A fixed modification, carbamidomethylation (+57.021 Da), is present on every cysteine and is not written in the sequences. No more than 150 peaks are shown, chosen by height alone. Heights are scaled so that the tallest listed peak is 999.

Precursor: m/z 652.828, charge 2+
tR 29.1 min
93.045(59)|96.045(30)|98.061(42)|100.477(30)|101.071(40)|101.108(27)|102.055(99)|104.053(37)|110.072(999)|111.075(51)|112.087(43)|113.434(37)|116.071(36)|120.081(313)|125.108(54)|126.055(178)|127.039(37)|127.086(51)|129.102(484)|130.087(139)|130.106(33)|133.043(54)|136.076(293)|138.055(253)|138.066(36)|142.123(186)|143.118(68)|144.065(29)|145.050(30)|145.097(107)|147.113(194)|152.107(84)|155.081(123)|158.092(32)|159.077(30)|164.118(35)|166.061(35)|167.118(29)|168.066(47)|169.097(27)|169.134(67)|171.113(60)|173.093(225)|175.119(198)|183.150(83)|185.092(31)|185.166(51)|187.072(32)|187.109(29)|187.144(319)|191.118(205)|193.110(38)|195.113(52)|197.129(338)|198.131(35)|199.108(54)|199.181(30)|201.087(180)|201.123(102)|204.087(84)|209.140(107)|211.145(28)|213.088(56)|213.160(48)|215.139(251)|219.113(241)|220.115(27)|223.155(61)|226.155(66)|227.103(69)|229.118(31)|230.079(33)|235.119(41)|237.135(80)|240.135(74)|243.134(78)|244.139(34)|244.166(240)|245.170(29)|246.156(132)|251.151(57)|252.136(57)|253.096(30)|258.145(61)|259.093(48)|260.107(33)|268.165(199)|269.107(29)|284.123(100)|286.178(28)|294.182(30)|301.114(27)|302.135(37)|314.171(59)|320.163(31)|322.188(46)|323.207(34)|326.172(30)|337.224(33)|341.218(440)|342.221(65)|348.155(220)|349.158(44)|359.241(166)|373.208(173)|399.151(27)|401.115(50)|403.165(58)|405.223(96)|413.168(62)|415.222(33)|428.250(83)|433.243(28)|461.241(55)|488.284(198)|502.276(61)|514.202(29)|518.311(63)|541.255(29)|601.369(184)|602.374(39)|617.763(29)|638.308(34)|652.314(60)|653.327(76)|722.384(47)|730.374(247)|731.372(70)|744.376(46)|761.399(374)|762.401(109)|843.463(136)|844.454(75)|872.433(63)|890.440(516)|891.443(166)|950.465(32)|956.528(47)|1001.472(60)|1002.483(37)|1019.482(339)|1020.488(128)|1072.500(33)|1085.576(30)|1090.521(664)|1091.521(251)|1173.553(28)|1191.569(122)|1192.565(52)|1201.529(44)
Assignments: 175.12: y1 +R | 246.16: y2 +A | 359.24: y3 +I | 488.28: y4 +E | 601.37: y5 +L | 761.40: y6 +C | 890.44: y7 +E | 1019.48: y8 +E | 1090.52: y9 +A | 1191.57: y10 +T | 215.14: b2 +LT | 286.18: b3 +A | 415.22: b4 +E | 158.09: y1-NH3 | 744.38: y6-NH3 | 872.43: y7-H2O | 1001.47: y8-H2O | 1072.50: y9-H2O | 1173.55: y10-H2O | 197.13: b2-H2O | 268.17: b3-H2O | 187.14: a2 | 284.12: internal-TAE-H2O | 302.14: internal-TAE | 314.17: internal-EIA | 403.17: internal-ECL | 102.06: E immonium | 112.09: R-NH3 immonium | 133.04: C(cam) immonium | 198.13: b2-H2O isotope | 602.37: y5 isotope | 762.40: y6 isotope | 891.44: y7 isotope | 1002.48: y8-H2O isotope | 1020.49: y8 isotope | 1091.52: y9 isotope | 1192.57: y10 isotope
Ranking:
#1 LTAEECLEIAR	secure
Intensity explained: 36% | Cleavages seen: 10 of 10 | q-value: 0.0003 | From protein: procollagen-proline 4-dioxygenase (M513_11518, A0A085LRK3)

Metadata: organism=Trichuris suis. Digestion of the proteins employed trypsin. The instrument used was Q Exactive.